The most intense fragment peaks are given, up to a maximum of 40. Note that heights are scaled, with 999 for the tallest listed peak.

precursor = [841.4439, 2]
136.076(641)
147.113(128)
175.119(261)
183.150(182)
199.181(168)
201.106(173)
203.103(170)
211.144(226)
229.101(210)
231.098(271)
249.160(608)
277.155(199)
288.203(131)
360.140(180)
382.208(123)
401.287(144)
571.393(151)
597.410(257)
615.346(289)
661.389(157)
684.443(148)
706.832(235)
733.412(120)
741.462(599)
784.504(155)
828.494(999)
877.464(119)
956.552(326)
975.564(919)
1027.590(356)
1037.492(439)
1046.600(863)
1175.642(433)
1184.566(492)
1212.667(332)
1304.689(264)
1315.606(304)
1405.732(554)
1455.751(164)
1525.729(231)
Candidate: YITEEAFSGSPVIIR
Estimated confidence: 0.99
Next best: none
Formula: C77H120N18O24
Precursor mass error: +0.6 ppm
Explained intensity: 60%
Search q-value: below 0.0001
Source protein: asparagine--tRNA ligase (KK1_001575, A0A151SKR4)
Position in protein: 418-432
Measured neutral mass: 1680.873 Da
What each peak is: 828.494 -> y8; 975.564 -> y9; 1046.600 -> y10; 136.076 -> immonium Y; 249.160 -> a2; 741.462 -> y7; 1405.732 -> y13; 1175.642 -> y11; 231.098 -> internal TE; 1304.689 -> y12; 175.119 -> y1; 597.410 -> y5; 277.155 -> b2; 360.140 -> internal TEE; 203.103 -> internal TE-CO; 684.443 -> y6; 401.287 -> y3; 288.203 -> y2
Another precursor seems to contribute: ILDQGQAGDNVGLLLR, charge 2, m/z 841.47; its peaks: 571.393 -> y5; 784.504 -> y7; 956.552 -> y9; 1027.590 -> y10; 1212.667 -> y12; 1455.751 -> y14

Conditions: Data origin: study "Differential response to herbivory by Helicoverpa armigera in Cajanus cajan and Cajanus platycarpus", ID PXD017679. Derived from Cajanus cajan. Sample conditions: material: leaf. Enzyme used for proteolysis: trypsin. Instrument of acquisition: Q Exactive HF.